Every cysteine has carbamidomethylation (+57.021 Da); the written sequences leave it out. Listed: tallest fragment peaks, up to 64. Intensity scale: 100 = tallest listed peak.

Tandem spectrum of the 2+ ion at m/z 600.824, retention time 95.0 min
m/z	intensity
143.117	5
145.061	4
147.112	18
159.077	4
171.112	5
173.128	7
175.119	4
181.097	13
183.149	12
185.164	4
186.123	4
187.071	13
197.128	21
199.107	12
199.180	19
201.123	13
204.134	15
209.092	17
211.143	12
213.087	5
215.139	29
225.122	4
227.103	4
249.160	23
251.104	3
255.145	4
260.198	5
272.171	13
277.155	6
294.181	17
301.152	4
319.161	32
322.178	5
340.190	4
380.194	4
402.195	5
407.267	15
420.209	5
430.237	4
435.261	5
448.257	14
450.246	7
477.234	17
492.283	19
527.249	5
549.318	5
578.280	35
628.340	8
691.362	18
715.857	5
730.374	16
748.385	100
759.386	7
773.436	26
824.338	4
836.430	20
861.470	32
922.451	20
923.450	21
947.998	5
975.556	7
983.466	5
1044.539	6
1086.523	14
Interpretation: EPIIGLTGTN[+0.9840]GK
Match probability: 99%
Mods: deamidation on N10
Matched intensity: 56%
Bonds covered: 10 of 11
Organism: Bdellovibrio bacteriovorus
Observed mass: 1199.633 Da
Order taken from the database: E1-P2
Assigned peaks:
147.112: y(1) +K
204.134: y(2) +G
319.161: y(3) +N[+0.9840]
420.209: y(4) +T
477.234: y(5) +G
578.280: y(6) +T
691.362: y(7) +L
748.385: y(8) +G
861.470: y(9) +I
227.103: b(2) +EP
340.190: b(3) +I
186.123: y(2)-H2O
301.152: y(3)-H2O
402.195: y(4)-H2O
730.374: y(8)-H2O
209.092: b(2)-H2O
322.178: b(3)-H2O
435.261: b(4)-H2O
492.283: b(5)-H2O
199.107: a(2)
143.117: internal-IG-CO
159.077: internal-TG
171.112: internal-IG
183.149: internal-PI-CO
197.128: internal-LT-H2O
211.143: internal-PI
215.139: internal-LT

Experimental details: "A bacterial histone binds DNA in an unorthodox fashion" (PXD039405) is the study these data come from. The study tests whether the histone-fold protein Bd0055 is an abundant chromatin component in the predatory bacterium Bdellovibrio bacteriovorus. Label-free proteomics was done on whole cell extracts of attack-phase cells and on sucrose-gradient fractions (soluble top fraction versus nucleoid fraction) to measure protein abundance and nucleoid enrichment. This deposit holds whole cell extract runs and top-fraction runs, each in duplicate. Protein cleavage by trypsin. Fragmentation mode: HCD.